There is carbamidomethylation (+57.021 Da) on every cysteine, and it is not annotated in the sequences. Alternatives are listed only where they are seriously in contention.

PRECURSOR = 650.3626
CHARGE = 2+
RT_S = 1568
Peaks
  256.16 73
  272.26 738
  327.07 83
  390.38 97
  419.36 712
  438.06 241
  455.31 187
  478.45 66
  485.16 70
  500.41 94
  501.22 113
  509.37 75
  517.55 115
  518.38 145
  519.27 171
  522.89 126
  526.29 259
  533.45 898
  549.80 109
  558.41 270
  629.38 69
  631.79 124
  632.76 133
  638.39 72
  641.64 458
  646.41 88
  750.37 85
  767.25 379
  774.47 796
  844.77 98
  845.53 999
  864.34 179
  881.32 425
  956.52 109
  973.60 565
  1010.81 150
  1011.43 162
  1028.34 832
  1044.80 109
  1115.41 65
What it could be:
1) LAAAQAQINFPR 0.99
Modifications: none
Formula: C58H94N18O16
Monoisotopic mass: 1298.7095 Da
Mass error: +0.9 ppm
Matched intensity: 72%
Cleavages seen: 9 of 11
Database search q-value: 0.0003
Source protein: Pyruvate, phosphate dikinase (ppdK, A0A136WJ78)
Position in protein: 864-875
Precursor neutral mass: 1298.711 Da
Ions assigned: 256.16 -> b3+, 272.26 -> y2+, 327.07 -> b4+, 419.36 -> y3+, 455.31 -> b5+, 509.37 -> b6-NH3+, 522.89 -> y9++, 526.29 -> b6+, 533.45 -> y4+, 558.41 -> y10++, 629.38 -> y5-NH3+, 641.64 -> precursor-H2O++, 646.41 -> y5+, 750.37 -> b8-NH3+, 767.25 -> b8+, 774.47 -> y6+, 845.53 -> y7+, 881.32 -> b9+, 956.52 -> y8-NH3+, 973.60 -> y8+, 1044.80 -> y9+, 1115.41 -> y10+

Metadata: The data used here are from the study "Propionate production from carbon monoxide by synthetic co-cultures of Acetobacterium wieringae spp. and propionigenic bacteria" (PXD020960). The study's record names Acetobacterium wieringae and Anaerotignum neopropionicum DSM 3847. Sample details: strain: Acetobacterium wieringae strain JM + Anaerotignum neopropionicum DSM 3847; material: cell pellet; treatment: carbon monoxide with 20 mM acetate; medium: basal medium with 1 mM formate, 0.1 g/L yeast extract, 20 mM acetate, CO/N2/CO2 (50:30:20) headspace; time: day 4; extract: SDS lysate, in-gel trypsin digest; fraction: gel slice 1. The protease used was trypsin. Instrument: LTQ Orbitrap, CID. The fragment scans are low resolution (about ±0.5 m/z).